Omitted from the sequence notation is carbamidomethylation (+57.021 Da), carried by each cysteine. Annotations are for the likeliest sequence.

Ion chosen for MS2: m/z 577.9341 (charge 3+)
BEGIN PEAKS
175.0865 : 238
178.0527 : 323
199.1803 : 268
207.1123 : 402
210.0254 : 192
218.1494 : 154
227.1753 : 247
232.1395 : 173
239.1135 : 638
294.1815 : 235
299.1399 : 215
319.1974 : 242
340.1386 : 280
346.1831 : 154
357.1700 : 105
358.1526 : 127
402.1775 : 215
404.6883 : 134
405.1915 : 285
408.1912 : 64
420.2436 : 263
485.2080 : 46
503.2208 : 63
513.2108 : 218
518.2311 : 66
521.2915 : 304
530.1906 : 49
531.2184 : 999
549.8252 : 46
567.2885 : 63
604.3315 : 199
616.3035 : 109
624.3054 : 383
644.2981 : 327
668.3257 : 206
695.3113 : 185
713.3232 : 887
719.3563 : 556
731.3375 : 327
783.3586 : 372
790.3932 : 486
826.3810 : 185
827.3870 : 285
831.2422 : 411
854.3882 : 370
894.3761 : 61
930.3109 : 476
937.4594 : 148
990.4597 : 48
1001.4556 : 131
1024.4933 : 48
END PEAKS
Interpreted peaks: 218.1494: y_2 +AK; 319.1974: y_3 +T; 420.2436: y_4 +T; 521.2915: y_5 +T; 668.3257: y_6 +M(+15.99); 783.3586: y_7 +D; 854.3882: y_8 +A; 1001.4556: y_9 +F; 239.1135: b_2 +HT; 402.1775: b_3 +Y; 531.2184: b_4 +E; 644.2981: b_5 +I; 731.3375: b_6 +S; 604.3315: y_6-CH4SO; 719.3563: y_7-CH4SO; 790.3932: y_8-CH4SO; 937.4594: y_9-CH4SO; 1024.4933: y_10-CH4SO; 513.2108: b_4-H2O; 713.3232: b_6-H2O; 357.1700: b_6-H2O^2+; 503.2208: a_4; 616.3035: a_5
ID: HTYEISFADM(+15.99)TTTAK
Assignment confidence: firm
Not ruled out: n/a
PTMs: oxidation on M10
Elemental formula: C75H114N18O27S
Precursor error: -1.0 ppm
Bond coverage: 12 of 14
From protein: Apolipoprotein B-100 (LOC106571178, A0A1S3M854)
Residues whose order the peaks leave open: H1-T2, A14-K15

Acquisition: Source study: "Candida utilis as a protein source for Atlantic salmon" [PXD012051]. In terms of species, the sample is from Salmo salar. Recorded for this sample: material: blood plasma. Proteins were proteolysed with trypsin. Run on Q Exactive.